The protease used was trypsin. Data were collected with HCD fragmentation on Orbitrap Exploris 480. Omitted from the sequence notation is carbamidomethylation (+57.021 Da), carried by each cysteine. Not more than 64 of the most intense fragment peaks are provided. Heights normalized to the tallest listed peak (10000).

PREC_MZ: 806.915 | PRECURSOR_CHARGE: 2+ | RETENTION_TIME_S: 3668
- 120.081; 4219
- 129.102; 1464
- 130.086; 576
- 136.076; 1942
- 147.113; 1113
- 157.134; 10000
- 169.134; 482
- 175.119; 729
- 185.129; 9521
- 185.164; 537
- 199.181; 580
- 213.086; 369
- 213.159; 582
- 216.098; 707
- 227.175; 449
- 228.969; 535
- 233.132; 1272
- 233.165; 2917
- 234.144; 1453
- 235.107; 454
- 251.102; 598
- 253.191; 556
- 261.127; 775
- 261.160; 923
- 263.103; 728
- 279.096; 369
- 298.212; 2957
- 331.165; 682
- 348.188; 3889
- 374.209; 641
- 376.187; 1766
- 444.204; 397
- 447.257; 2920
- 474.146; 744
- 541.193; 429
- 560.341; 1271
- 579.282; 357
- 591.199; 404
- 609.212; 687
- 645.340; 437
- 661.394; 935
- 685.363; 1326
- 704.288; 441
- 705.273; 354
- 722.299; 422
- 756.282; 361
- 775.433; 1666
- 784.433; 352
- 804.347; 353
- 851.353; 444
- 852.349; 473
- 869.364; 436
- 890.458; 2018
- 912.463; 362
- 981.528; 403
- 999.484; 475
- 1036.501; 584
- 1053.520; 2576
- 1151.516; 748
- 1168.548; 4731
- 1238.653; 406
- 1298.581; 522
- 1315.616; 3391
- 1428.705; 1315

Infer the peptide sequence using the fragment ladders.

From precursor m/z 806.915 and charge 2+, the neutral mass comes to 1611.815 Da.

y-ion series, C-terminus onward, starting at 19.018 (water plus a proton):
y1 147.113: +128.095 = K
y2 234.144: +87.031 = S
y3 348.188: +114.044 = N
y4 447.257: +99.069 = V
y5 560.341: +113.084 = L/I
y6 661.394: +101.053 = T
y7 775.433: +114.039 = N
y8 890.458: +115.025 = D
y9 1053.520: +163.062 = Y
y10 1168.548: +115.028 = D
y11 1315.616: +147.068 = F
y12 1428.705: +113.089 = L/I
Last y ion to whole peptide (MH+): 184.12 = perhaps A + L/I (order unknown)

Reading the b ions from the N-terminus, with a proton (1.007) as the start:
b2 185.129: +184.122 = perhaps A + L/I (order unknown)
b3 298.212: +113.083 = L/I

That gives [184.122]LFDYDNTLVNSK; these steps do not settle the rest. I and L are not distinguished.

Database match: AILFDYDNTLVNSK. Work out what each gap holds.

- AI: calculated 184.121, observed 184.122
Calculated mass 1611.814 Da; observed 1611.815 Da.

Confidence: high
Ions assigned:
157.134  a2
185.129  b2
1168.548  y10
120.081  imm(F)
348.188  y3
1315.616  y11
298.212  b3
447.257  y4
233.165  int. LF-CO
1053.520  y9
890.458  y8
136.076  imm(Y)
376.187  int. LFD
775.433  y7
129.102  y1-H2O
234.144  y2
1428.705  y12
560.341  y5
147.113  y1
661.394  y6
261.160  int. LF
1151.516  y10-NH3
263.103  int. FD
216.098  int. NT
331.165  y3-NH3
251.102  int. DY-CO
1036.501  y9-NH3
213.159  int. LV
199.181  int. IL-CO
130.086  y1-NH3
185.164  int. LV-CO
1298.581  y11-NH3
235.107  int. FD-CO
227.175  int. IL
541.193  int. FDYD
279.096  int. DY